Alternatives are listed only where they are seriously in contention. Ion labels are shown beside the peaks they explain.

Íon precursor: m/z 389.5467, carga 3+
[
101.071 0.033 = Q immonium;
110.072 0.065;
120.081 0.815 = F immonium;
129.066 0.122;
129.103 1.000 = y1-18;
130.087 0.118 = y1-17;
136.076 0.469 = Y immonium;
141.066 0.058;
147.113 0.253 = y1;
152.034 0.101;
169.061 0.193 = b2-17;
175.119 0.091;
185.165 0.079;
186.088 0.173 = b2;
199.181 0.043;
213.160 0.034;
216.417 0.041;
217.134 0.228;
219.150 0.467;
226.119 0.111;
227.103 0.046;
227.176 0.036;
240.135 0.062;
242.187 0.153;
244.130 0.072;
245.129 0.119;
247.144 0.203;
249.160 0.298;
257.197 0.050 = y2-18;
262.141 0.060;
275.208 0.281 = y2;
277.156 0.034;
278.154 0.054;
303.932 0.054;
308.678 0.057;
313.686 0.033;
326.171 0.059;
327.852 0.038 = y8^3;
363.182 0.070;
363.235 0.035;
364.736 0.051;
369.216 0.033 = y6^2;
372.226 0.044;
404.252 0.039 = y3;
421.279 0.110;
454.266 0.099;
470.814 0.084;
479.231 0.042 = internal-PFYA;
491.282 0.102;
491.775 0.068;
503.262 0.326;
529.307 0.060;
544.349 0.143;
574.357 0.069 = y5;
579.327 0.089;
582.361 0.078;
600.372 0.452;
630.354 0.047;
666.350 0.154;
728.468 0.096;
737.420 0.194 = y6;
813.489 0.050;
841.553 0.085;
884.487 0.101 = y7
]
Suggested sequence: GQPFYAVEKK (confidence 99%)
Chemical formula: C55H83N13O15 | Precursor error: +4.4 ppm | Cleavages seen: 7 of 9 | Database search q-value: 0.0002 | Protein match: Lipoma-preferred partner homolog (Lpp, Q8BFW7) | Protein positions: 454-463 | Taxon: Mus musculus | Order not shown by the fragments: G1-Q2, A6-V7

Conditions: Sample source (organism): Mus musculus. The sample: genotype: wild type; health: healthy. Digestion protease: trypsin. Measured on Q Exactive HF-X (HCD).